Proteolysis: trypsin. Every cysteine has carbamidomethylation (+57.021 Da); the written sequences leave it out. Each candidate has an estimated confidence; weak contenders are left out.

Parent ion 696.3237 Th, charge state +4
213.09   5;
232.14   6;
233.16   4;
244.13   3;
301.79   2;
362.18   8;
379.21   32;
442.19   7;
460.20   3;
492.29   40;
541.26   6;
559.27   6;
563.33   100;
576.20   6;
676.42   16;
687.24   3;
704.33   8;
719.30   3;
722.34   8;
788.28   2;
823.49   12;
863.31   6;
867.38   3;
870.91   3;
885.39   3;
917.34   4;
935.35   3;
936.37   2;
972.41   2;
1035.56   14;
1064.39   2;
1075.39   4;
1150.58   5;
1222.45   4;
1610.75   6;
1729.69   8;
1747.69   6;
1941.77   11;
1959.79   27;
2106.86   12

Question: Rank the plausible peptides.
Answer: ESKDVYYSAEGCDKDPDFIAIFGR - 0.99

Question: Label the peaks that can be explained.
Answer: 563.33 (y5); 492.29 (y4); 379.21 (y3); 1959.79 (b17); 676.42 (y6); 1035.56 (y9); 2106.86 (b18); 823.49 (y7); 1941.77 (b17-H2O); 362.18 (y3-NH3); 1729.69 (b15-H2O); 704.33 (b6-H2O); 722.34 (b6); 442.19 (b4-H2O); 1747.69 (b15); 541.26 (b5-H2O); 1610.75 (y14); 232.14 (y2); 559.27 (b5); 213.09 (internal DP); 1150.58 (y10); 867.38 (b7-H2O); 885.39 (b7); 244.13 (internal KD); 460.20 (b4); 972.41 (b8)

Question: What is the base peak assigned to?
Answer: The ion observed at m/z 563.33 is y5. It represents the last 5 residues (AIFGR), charge 1+.

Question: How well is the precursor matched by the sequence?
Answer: The calculated m/z equals 696.3221; accordingly, the error equals +2.3 ppm.

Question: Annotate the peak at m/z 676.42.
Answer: m/z 676.42 corresponds to y6, i.e. the last 6 residues (IAIFGR), charge 1+.

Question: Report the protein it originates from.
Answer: Uncharacterized protein (SMACR_05495, A0A8S8ZTU5), residues 182 to 205.